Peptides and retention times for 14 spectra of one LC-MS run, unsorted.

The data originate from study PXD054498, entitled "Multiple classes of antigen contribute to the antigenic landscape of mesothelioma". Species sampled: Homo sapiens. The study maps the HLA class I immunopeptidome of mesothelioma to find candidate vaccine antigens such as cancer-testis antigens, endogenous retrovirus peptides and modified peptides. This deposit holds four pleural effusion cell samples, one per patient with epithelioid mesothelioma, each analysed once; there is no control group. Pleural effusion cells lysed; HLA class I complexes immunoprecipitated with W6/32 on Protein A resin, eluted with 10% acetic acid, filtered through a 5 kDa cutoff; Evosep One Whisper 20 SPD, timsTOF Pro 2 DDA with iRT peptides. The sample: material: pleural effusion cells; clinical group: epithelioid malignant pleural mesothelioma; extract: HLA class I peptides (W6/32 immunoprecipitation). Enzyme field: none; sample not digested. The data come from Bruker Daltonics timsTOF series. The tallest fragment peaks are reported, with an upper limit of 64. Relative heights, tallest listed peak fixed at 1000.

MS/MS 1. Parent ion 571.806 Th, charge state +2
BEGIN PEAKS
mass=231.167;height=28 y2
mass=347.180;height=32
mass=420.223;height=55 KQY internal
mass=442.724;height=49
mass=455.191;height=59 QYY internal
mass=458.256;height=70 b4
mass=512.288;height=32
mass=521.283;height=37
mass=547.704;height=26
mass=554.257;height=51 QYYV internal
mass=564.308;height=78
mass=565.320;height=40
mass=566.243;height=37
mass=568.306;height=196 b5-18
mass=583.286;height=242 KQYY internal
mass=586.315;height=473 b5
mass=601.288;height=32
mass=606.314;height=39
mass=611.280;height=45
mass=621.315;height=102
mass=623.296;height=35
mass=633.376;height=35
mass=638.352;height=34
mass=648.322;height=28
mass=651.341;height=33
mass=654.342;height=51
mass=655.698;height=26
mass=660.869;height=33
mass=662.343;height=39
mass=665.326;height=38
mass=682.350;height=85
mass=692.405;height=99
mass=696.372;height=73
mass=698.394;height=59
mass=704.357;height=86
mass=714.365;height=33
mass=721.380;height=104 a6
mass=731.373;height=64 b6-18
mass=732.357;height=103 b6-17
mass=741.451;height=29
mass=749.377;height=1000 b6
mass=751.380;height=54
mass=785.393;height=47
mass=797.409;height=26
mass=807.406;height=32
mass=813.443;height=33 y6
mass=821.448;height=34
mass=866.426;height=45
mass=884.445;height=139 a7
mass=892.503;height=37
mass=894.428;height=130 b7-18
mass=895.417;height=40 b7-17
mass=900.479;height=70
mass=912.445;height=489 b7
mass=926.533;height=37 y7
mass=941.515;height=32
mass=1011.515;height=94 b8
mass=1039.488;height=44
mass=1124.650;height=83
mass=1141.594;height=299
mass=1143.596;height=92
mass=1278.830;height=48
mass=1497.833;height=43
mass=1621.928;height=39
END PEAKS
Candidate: DTIKQYYVL, firm, 99%
Elution time: 33.9 minutes

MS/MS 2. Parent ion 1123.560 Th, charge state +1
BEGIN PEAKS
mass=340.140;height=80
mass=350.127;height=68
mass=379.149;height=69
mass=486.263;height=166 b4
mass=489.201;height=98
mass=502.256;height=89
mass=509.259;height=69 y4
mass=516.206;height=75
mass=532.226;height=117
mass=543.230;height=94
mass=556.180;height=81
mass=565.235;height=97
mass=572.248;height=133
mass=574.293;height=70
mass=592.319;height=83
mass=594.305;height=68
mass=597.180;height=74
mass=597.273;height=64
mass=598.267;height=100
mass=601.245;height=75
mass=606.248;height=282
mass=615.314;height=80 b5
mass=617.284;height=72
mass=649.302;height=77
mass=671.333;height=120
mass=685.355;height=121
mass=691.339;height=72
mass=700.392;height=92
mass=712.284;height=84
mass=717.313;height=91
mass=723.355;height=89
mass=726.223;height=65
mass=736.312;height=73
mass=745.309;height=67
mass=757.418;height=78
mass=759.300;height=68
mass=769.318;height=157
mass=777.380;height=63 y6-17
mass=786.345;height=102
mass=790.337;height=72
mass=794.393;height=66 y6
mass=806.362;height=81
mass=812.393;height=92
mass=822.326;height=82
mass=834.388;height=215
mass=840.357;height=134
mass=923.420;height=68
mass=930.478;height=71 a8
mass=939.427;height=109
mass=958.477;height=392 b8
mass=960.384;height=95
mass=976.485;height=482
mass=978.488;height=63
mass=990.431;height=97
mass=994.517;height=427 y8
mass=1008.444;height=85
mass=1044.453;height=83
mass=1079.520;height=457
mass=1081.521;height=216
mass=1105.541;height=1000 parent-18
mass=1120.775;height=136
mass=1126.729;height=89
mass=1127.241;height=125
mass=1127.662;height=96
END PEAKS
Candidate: ETVRELTEF, firm, 99%
Elution time: 29.3 minutes

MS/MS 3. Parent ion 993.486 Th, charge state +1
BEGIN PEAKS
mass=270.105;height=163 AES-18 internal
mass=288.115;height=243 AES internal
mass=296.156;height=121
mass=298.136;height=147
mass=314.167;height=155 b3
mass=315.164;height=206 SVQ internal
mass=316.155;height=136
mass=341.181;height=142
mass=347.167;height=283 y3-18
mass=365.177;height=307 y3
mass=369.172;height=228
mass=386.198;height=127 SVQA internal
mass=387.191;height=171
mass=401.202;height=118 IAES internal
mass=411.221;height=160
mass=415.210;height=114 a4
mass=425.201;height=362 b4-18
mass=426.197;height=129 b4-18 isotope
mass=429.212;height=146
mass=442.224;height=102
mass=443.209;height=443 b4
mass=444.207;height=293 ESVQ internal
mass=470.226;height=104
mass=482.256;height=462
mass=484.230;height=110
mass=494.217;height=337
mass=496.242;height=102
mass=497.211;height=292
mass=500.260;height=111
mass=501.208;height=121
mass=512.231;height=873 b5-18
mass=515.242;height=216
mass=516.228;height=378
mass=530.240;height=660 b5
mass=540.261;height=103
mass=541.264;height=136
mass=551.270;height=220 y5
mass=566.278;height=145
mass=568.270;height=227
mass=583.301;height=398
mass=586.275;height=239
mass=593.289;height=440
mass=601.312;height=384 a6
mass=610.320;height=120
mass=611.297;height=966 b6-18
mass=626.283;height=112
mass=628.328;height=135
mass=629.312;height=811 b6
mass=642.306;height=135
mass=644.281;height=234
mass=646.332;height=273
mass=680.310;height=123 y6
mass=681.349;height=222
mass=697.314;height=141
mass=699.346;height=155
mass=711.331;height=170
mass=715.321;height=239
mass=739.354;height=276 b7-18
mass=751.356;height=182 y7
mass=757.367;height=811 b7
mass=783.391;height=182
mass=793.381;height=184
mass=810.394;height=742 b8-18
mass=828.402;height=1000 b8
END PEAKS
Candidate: EIAESVQAF, firm, 99%
Elution time: 29.7 minutes

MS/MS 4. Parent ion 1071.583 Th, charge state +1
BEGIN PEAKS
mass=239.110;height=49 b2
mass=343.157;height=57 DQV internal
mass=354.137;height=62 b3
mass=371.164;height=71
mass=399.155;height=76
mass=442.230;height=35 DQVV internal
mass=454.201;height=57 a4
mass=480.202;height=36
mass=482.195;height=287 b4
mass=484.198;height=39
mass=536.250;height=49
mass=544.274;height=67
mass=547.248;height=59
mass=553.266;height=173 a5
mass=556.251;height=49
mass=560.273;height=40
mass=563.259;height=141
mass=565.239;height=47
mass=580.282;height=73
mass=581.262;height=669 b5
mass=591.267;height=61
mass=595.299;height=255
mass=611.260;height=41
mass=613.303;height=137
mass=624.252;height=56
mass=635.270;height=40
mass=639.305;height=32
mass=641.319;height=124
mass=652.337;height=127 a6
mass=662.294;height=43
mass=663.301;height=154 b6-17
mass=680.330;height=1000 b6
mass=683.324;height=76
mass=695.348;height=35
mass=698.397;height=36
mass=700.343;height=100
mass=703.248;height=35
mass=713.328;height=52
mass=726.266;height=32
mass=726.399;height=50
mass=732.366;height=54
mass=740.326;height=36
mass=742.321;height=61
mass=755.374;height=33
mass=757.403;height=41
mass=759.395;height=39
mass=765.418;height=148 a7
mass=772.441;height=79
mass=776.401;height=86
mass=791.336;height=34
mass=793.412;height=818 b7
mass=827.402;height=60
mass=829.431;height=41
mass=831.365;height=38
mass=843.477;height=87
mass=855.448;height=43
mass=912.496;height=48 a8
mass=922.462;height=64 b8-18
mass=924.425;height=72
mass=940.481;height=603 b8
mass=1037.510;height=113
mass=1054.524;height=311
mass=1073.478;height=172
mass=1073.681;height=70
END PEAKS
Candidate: THDQVVLFI, firm, 99%
Elution time: 46.3 minutes

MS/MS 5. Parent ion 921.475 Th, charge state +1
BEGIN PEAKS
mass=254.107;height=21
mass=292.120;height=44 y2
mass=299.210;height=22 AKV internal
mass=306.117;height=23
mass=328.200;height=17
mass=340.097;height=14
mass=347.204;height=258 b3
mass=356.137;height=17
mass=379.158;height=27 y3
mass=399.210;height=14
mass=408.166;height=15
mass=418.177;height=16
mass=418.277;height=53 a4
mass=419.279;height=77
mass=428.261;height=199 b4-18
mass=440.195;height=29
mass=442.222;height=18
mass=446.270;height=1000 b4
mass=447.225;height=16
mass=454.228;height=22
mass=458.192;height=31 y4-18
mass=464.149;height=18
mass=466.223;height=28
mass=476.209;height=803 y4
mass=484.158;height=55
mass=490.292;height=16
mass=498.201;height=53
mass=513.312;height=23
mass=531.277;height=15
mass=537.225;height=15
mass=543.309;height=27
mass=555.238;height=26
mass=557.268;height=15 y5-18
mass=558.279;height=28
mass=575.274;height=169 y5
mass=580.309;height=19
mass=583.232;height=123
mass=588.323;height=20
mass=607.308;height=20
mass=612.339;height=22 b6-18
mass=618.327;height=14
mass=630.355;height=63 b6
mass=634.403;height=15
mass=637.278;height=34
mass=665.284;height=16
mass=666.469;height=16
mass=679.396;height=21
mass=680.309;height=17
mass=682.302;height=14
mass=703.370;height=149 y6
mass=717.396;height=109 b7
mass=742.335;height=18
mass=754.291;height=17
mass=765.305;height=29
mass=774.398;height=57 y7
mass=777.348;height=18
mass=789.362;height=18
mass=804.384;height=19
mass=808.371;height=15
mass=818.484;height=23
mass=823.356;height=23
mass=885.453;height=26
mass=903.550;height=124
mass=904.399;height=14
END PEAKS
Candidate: FAKVPSSW, firm, 99%
Elution time: 33.9 minutes

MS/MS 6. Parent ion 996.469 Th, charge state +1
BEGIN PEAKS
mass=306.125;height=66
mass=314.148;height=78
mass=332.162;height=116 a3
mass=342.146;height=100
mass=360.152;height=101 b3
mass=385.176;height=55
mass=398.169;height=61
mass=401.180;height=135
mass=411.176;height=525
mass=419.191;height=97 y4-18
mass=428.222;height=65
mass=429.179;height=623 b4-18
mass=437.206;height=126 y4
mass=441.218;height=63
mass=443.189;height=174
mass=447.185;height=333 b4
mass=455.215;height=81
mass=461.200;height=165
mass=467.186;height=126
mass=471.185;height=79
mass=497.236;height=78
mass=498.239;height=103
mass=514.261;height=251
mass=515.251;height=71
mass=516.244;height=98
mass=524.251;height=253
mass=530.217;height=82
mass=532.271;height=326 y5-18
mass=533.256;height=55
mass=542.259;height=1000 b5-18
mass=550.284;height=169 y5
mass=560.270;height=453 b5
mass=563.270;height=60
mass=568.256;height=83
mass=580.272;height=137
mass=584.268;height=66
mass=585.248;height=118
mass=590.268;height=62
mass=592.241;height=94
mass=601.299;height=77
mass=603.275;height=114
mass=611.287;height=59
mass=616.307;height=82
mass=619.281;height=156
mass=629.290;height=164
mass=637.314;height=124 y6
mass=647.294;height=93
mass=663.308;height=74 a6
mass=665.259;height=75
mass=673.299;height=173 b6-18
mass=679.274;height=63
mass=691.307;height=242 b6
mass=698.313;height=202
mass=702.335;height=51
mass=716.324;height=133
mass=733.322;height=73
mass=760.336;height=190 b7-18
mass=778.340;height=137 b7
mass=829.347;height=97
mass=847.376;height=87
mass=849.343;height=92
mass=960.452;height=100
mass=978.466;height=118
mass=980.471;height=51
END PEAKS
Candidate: EVMSLMSSL, firm, 99%
Elution time: 51.2 minutes

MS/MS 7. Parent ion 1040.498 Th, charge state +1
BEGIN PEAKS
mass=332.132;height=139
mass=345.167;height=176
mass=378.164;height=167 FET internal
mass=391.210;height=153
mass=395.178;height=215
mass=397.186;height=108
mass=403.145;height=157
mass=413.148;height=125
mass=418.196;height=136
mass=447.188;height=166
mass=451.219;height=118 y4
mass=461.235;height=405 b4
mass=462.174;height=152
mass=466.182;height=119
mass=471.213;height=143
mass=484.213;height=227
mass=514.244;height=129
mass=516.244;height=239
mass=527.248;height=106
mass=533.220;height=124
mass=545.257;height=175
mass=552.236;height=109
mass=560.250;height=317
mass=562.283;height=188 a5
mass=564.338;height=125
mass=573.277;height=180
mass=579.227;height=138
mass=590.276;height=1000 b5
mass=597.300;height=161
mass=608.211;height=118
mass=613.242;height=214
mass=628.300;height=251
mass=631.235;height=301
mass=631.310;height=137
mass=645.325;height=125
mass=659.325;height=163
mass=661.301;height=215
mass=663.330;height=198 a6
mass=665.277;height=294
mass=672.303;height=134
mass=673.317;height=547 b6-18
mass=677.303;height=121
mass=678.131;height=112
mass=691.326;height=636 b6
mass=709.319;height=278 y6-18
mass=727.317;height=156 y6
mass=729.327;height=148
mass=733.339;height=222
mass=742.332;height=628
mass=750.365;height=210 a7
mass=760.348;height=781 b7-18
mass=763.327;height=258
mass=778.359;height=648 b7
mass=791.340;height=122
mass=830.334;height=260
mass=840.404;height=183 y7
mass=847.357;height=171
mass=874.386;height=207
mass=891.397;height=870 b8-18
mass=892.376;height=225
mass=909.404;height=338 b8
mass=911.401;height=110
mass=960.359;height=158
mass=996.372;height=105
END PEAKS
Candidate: AEIFETSML, firm, 99%
Elution time: 47.8 minutes

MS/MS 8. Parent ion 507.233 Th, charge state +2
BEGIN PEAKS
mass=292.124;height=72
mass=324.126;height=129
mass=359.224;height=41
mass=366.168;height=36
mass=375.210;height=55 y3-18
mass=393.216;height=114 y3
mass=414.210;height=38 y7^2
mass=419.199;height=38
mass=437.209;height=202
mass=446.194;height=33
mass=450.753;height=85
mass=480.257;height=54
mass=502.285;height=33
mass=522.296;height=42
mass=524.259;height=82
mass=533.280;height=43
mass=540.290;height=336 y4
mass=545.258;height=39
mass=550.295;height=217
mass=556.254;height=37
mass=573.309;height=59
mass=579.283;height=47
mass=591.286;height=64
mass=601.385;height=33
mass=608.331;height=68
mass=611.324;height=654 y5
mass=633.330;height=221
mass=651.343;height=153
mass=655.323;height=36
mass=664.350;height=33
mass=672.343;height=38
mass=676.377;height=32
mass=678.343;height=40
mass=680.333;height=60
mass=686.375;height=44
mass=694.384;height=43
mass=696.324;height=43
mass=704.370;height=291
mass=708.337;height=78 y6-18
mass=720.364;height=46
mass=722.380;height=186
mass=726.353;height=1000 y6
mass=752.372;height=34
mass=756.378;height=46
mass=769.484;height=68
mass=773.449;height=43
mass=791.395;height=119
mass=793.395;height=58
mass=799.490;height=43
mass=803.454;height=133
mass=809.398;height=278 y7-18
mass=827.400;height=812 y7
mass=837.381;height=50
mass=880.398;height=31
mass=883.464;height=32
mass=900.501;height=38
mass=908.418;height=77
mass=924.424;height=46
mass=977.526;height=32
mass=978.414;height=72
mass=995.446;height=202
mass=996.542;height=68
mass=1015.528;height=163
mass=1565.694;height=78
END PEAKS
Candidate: DATDAFRAF, firm, 99%
Elution time: 33.4 minutes

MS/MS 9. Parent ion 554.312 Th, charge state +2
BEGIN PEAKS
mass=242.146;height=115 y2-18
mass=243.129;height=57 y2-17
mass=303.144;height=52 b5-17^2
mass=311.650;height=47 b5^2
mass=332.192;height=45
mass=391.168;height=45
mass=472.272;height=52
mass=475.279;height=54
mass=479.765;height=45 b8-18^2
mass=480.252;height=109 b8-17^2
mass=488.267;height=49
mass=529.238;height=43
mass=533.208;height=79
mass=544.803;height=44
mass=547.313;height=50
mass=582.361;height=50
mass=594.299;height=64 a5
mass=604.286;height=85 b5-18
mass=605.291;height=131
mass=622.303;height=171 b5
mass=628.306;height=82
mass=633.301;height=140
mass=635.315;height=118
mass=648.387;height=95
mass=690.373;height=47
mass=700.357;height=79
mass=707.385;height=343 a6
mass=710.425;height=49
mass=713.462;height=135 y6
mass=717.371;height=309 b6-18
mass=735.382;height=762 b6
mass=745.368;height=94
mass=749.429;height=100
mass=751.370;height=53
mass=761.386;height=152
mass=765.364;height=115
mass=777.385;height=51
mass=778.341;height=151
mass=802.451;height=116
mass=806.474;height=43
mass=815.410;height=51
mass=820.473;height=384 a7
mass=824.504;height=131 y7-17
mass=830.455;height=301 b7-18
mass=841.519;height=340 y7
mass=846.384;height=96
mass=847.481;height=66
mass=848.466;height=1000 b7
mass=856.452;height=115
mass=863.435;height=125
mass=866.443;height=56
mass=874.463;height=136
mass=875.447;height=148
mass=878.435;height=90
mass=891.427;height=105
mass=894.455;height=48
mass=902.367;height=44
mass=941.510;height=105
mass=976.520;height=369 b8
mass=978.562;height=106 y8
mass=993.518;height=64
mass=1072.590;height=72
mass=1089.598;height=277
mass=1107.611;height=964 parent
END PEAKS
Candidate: EHQRALIQL, firm, 99%
Elution time: 26.9 minutes

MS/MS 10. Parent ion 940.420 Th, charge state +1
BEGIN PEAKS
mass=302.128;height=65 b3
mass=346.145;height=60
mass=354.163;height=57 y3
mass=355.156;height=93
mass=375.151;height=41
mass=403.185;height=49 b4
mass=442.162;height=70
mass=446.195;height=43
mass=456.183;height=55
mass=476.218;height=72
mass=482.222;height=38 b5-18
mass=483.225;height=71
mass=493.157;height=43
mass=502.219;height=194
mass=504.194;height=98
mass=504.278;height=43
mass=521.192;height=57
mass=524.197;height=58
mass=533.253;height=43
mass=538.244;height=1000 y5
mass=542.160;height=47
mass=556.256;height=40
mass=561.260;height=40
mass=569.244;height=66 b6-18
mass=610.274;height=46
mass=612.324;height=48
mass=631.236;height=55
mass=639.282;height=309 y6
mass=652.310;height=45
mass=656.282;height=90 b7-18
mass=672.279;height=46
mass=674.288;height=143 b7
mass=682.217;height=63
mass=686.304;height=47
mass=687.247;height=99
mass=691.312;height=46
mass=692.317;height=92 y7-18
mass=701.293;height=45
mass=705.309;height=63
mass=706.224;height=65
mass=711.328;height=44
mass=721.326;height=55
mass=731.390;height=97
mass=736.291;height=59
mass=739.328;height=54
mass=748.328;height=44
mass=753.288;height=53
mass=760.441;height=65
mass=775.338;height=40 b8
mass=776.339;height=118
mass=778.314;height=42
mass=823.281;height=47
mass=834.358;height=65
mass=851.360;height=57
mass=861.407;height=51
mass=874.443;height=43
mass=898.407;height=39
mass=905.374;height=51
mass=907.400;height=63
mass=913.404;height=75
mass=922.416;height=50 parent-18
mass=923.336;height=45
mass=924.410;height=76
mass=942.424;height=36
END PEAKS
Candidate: TEATPSSTF, firm, 99%
Elution time: 16.6 minutes

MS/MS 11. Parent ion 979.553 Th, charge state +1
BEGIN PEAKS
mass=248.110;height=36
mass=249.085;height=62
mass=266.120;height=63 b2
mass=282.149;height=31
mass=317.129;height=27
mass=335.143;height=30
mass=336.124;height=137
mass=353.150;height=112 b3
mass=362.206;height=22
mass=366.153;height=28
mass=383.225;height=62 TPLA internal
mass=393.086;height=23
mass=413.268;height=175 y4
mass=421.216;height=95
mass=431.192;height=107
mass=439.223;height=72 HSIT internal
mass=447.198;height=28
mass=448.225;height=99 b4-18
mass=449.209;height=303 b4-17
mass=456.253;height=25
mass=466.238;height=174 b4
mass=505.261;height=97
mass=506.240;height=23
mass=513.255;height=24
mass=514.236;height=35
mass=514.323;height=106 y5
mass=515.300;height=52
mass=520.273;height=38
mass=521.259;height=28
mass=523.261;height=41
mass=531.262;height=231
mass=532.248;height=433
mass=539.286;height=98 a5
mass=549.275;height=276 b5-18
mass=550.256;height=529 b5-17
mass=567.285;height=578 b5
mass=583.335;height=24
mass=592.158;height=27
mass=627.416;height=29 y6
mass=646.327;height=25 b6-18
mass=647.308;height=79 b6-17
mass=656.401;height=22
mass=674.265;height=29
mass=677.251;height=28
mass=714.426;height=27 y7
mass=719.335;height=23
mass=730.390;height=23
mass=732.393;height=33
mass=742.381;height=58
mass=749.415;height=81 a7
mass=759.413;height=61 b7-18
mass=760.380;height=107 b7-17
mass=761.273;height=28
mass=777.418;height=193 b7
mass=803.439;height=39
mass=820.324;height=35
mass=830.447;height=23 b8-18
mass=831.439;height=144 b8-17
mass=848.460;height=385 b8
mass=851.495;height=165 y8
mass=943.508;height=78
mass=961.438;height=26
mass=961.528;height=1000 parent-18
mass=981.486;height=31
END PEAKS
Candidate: QHSITPLAL, firm, 99%
Elution time: 33.9 minutes

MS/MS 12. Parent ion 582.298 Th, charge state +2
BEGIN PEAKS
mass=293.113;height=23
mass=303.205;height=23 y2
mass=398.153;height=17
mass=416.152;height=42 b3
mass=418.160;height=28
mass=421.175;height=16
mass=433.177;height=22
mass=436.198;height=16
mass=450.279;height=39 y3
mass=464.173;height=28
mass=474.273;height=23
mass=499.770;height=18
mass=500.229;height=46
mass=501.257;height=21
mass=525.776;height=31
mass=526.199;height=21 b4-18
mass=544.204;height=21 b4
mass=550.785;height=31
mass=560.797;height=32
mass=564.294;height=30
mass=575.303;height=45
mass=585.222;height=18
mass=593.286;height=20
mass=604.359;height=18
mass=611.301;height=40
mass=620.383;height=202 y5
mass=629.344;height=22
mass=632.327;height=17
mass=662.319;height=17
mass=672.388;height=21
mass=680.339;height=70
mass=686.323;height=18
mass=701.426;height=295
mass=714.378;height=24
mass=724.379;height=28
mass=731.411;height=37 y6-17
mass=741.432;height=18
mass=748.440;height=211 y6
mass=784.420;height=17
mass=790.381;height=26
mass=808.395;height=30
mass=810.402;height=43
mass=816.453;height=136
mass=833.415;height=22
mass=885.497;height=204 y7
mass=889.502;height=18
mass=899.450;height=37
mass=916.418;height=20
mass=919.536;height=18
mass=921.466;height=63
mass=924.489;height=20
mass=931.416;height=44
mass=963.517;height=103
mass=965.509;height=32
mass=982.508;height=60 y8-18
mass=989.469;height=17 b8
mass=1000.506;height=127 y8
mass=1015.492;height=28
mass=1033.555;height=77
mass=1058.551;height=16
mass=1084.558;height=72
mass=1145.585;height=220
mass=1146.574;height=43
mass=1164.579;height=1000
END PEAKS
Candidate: YDHQGIFKR, firm, 99%
Looks chimeric with: NSFDPSKITR/2 at m/z 582.80, with b4 464.173, y6 701.426, y7 816.453, y8 963.517
Elution time: 15.7 minutes

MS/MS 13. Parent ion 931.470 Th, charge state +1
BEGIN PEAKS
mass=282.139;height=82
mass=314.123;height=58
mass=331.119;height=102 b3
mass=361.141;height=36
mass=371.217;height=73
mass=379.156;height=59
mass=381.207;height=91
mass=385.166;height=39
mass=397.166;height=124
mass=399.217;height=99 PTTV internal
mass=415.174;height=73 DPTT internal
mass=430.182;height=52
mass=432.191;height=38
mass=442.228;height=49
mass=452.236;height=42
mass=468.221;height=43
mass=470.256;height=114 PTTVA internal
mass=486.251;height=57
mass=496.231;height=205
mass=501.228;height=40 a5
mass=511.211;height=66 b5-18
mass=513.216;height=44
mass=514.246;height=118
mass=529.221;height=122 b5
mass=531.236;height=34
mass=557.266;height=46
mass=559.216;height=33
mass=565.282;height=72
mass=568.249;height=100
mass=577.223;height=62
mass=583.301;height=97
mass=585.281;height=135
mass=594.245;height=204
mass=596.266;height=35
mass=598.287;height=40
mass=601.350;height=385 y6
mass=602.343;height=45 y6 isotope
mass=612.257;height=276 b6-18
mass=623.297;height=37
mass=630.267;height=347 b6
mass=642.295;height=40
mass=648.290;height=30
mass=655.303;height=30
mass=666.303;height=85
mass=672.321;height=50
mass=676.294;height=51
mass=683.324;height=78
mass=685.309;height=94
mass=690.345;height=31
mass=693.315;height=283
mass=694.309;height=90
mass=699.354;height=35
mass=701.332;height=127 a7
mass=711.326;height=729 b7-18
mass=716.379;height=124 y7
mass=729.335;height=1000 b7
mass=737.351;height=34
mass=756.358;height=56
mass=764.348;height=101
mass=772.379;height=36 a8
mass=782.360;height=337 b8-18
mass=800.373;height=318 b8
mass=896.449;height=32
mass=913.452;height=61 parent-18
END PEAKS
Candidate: SQDPTTVAL, firm, 99%
Elution time: 24.1 minutes

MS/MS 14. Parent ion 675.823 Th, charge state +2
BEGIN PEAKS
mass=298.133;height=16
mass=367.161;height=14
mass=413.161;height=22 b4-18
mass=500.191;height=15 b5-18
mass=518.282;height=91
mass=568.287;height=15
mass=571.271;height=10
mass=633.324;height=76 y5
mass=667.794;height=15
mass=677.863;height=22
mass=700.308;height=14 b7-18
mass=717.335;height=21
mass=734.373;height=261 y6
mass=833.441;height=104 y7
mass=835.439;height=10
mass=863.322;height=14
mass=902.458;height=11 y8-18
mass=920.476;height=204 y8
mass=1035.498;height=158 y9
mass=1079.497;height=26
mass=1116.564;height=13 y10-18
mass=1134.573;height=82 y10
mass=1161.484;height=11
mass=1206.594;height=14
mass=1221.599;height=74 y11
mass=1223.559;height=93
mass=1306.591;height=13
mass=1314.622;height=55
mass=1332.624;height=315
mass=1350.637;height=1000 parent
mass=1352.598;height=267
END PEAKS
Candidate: ESVDSVTDSQKR, firm, 99%
Elution time: 6.3 minutes